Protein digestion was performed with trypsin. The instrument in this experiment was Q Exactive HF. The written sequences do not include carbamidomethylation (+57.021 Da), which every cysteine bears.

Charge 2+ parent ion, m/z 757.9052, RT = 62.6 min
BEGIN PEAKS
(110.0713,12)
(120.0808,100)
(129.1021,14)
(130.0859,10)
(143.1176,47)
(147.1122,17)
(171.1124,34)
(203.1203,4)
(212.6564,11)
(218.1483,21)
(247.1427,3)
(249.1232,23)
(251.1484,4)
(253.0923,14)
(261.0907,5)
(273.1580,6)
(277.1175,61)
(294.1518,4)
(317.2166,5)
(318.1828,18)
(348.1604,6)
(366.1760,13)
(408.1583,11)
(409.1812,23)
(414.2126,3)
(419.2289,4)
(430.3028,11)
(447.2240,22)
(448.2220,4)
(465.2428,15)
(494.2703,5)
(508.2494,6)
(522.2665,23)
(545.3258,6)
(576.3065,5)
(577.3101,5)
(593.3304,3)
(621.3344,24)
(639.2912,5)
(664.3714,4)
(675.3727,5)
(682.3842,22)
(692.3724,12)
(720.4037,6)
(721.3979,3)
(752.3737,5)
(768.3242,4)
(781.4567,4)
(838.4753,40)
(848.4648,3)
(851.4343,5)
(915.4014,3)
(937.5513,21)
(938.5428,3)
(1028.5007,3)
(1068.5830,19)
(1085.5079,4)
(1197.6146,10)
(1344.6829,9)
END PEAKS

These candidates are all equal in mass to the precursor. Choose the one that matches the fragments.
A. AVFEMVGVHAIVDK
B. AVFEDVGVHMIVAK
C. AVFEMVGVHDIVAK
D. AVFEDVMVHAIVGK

AVFEMVGVHDIVAK, listed as C.

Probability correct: 99%
Marked peaks: 110.0713 immonium H, 120.0808 immonium F, 129.1021 y1-H2O, 130.0859 y1-NH3, 143.1176 a2, 147.1122 y1, 171.1124 b2, 218.1483 y2, 247.1427 int VF, 249.1232 int FE-CO, 253.0923 int HD, 261.0907 int EM, 277.1175 int FE, 317.2166 y3, 318.1828 b3, 366.1760 int HDI, 408.1583 int FEM, 409.1812 int GVHD, 419.2289 a4, 430.3028 y4, 447.2240 b4, 465.2428 int VHDI, 545.3258 y5, 664.3714 y6-H2O, 682.3842 y6, 781.4567 y7, 838.4753 y8, 937.5513 y9, 1068.5830 y10, 1085.5079 b10, 1197.6146 y11, 1344.6829 y12